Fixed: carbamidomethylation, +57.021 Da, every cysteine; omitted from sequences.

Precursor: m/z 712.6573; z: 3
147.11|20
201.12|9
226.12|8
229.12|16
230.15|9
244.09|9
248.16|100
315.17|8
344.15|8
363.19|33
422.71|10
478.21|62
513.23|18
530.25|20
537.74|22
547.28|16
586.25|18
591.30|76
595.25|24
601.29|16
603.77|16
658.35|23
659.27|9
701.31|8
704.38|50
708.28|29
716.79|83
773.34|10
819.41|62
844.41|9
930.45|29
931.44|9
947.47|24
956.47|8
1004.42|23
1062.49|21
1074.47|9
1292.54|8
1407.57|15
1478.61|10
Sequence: KGETNKADDDDQDIIDDTK (high)
Elemental formula: C85H138N24O40
Calculated monoisotopic mass: 2134.9502 Da
Precursor error: -0.1 ppm
Matched intensity: 91%
Bond coverage: 15 of 18
From protein: Thioredoxin-related transmembrane protein 1,Thioredoxin-related transmembrane protein 4 (MEDL_69172, A0A8S3VL69)
Precursor neutral mass: 2134.950 Da
Order not fixed by the main ion series: G2-E3, T4-N5
Marked peaks: 147.11 is y1; 248.16 is y2; 363.19 is y3; 478.21 is y4; 591.30 is y5; 704.38 is y6; 819.41 is y7; 947.47 is y8; 1062.49 is y9; 1292.54 is y11; 1407.57 is y12; 1478.61 is y13; 1004.42 is y18++; 315.17 is b3; 530.25 is b5; 658.35 is b6; 844.41 is b8; 422.71 is b8++; 1074.47 is b10; 537.74 is b10++; 595.25 is b11++; 659.27 is b12++; 716.79 is b13++; 773.34 is b14++; 230.15 is y2-H2O; 930.45 is y8-NH3; 513.23 is b5-NH3; 586.25 is b11-H2O++; 708.28 is b13-NH3++; 201.12 is int(DI-CO); 229.12 is int(DI); 244.09 is int(DQ); 344.15 is int(IDD)

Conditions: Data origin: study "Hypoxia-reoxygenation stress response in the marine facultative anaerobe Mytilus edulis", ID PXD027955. The sample originates from Mytilus edulis. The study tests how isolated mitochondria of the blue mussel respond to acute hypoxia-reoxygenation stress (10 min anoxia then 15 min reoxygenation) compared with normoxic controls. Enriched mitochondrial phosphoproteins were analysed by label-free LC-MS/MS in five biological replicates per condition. The sample: material: digestive gland mitochondria; extract: phosphoprotein enrichment; treatment: hypoxia-reoxygenation (10 min anoxia, 15 min reoxygenation). Proteins were digested with trypsin. Measured on Q Exactive.